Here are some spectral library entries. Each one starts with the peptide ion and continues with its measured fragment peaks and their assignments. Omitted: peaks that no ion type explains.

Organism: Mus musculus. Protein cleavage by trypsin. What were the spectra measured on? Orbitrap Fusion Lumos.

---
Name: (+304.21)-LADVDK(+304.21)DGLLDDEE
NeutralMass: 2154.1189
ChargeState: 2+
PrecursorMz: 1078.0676
peak_list:
  - [305.214, 50, "whole tag"]
  - [390.302, 30, "a1+"]
  - [418.298, 67, "b1+"]
  - [604.361, 81, "b3+"]
  - [762.430, 13, "int DVDK(+304.21)"]
  - [818.457, 65, "b5+"]
  - [1337.677, 42, "y9+"]
  - [1365.787, 100, "b7+"]
  - [1422.805, 25, "b8+"]
  - [1507.893, 25, "a9+"]
  - [1535.888, 52, "b9+"]
  - [1551.758, 20, "y11+"]
  - [1648.969, 21, "b10+"]
  - [1764.001, 34, "b11+"]
  - [1879.026, 46, "b12+"]
  - [2008.068, 20, "b13+"]
Reliability: 99%

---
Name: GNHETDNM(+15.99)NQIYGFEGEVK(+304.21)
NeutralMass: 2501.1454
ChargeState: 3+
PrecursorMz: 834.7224
peak_list:
  - [120.081, 29, "F immonium"]
  - [136.075, 13, "Y immonium"]
  - [305.215, 15, "whole tag"]
  - [309.130, 9, "b3+"]
  - [368.160, 11, "int YGF"]
  - [451.320, 100, "y1+"]
  - [506.674, 10, "b9-NH3++"]
  - [550.388, 54, "y2+"]
  - [570.705, 15, "b10-NH3++"]
  - [579.217, 14, "b10++"]
  - [654.248, 12, "b6+"]
  - [679.430, 13, "y3+"]
  - [736.453, 66, "y4+"]
  - [751.263, 10, "b7-NH3+"]
  - [768.293, 11, "b7+"]
  - [865.494, 30, "y5+"]
  - [915.322, 18, "b8+"]
  - [1012.573, 11, "y6+"]
  - [1069.586, 23, "y7+"]
  - [1140.406, 12, "b10-NH3+"]
  - [1157.421, 11, "b10+"]
  - [1206.506, 10, "b11-CH4SO+"]
  - [1232.640, 17, "y8+"]
Reliability: 99%